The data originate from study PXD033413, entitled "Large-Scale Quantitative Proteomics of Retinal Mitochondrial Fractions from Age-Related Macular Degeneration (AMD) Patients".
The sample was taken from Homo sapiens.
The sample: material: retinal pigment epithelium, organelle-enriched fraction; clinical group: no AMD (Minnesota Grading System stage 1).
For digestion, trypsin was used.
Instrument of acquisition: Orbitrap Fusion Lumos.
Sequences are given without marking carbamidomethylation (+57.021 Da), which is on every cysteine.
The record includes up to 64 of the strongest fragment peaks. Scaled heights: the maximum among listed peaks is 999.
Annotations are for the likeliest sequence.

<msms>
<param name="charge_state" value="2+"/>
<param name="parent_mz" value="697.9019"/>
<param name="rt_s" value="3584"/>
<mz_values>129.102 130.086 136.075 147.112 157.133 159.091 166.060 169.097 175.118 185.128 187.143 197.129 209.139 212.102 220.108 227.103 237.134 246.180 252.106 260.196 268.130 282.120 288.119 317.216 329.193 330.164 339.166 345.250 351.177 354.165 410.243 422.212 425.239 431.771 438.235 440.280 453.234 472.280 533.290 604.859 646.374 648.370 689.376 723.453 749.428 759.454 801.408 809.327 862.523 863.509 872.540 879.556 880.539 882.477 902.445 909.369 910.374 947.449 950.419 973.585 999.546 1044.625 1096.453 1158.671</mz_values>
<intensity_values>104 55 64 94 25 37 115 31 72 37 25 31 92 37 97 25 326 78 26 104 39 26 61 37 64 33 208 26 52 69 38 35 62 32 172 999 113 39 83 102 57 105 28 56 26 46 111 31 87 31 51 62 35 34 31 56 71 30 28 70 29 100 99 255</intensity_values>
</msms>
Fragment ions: 129.102: y1-H2O; 130.086: y1-NH3; 147.112: y1; 209.139: a2; 237.134: b2; 260.196: y2; 317.216: y3; 330.164: internal LSE; 351.177: b3; 422.212: b4; 533.290: y5; 646.374: y6; 648.370: y12²⁺; 749.428: b7; 759.454: y7; 872.540: y8; 973.585: y9; 1044.625: y10; 1158.671: y11
Assignment: VHNATLILSEGLK (confident, 99%)
Formula: C62H107N17O19; Share of listed intensity explained: 33%; Backbone bonds with an ion: 11 of 12; From protein: Glycine dehydrogenase (decarboxylating), mitochondrial (GLDC, P23378); Position in protein: 411-423